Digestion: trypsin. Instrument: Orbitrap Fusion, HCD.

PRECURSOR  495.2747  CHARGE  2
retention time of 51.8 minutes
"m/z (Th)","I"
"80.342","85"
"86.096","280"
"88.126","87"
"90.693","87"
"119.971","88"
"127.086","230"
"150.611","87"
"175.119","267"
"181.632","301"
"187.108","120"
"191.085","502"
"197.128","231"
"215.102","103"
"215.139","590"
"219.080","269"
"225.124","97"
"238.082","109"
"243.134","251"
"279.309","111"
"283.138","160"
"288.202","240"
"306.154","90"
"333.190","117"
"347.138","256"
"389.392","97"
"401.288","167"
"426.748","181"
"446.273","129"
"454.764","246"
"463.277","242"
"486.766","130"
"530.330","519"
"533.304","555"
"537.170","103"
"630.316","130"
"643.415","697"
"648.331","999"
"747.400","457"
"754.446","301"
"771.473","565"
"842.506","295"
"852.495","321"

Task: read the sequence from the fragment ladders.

Neutral mass 988.535 Da (precursor m/z 495.2747, 2+).

y series read C-terminus first; origin at water plus a proton (19.018):
y1 175.119: +156.101 = R
y2 288.202: +113.083 = L/I
y3 401.288: +113.086 = L/I
y4 530.330: +129.042 = E
y5 643.415: +113.085 = L/I
y6 771.473: +128.058 = Q
y7 842.506: +71.033 = A
From the last y ion up to MH+: 147.04 = M(+15.99)

b ions, from the N-terminus, starting at a proton (1.007):
b2 219.080: +218.073 = a gap that could be A + M(+15.99), or M + S
b3 347.138: +128.058 = Q

The peptide that matches is M[Oxidation]AQIEILR, with a calculated mass of 988.538 Da. Note that the steps do not separate L from I.

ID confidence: near certain
Ions assigned:
- 86.10: L/I immonium
- 175.12: y1
- 191.09: a2
- 215.14: internal-IE-CO
- 219.08: b2
- 225.12: internal-IE-H2O
- 243.13: internal-IE
- 283.14: b3-CH4SO
- 288.20: y2
- 347.14: b3
- 401.29: y3
- 463.28: prec-CH4SO 2+
- 486.77: prec-NH3 2+
- 530.33: y4
- 643.42: y5
- 754.45: y6-NH3
- 771.47: y6
- 842.51: y7